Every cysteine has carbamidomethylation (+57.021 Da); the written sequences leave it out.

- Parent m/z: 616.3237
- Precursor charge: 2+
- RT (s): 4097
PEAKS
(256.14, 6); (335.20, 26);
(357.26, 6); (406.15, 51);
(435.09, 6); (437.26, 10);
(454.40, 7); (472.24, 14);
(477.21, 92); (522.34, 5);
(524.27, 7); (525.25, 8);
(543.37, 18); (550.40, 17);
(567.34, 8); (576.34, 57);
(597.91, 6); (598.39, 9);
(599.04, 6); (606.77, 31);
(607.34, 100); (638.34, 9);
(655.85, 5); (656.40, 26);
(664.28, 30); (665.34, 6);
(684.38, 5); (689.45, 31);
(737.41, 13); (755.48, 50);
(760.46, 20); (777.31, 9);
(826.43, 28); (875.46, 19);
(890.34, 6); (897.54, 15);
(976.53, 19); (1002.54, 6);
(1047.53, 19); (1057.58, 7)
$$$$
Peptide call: LAATDALVAACR
Chance of being right: 99%
Mass error: -5.0 ppm | Explained intensity: 80% | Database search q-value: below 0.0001 | Neutral mass: 1230.633 Da | Order not fixed by the main ion series: L1-A2
Fragment annotation: 256.14 b3 | 335.20 y2 | 357.26 b4 | 406.15 y3 | 454.40 b5-H2O | 472.24 b5 | 477.21 y4 | 524.27 y10++ | 525.25 b6-H2O | 543.37 b6 | 576.34 y5 | 607.34 prec-H2O++ | 638.34 b7-H2O | 656.40 b7 | 689.45 y6 | 737.41 b8-H2O | 755.48 b8 | 760.46 y7 | 826.43 b9 | 875.46 y8 | 897.54 b10 | 976.53 y9 | 1047.53 y10 | 1057.58 b11

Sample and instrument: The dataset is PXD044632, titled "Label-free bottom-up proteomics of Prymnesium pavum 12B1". The sample originates from Prymnesium parvum. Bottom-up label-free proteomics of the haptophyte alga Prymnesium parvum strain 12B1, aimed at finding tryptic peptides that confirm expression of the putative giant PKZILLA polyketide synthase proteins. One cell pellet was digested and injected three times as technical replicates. Cleaved with trypsin. The peptide ions were fragmented by CID; the mass spectrometer was Orbitrap Fusion. MS2 resolution: low (0.5 m/z tolerance).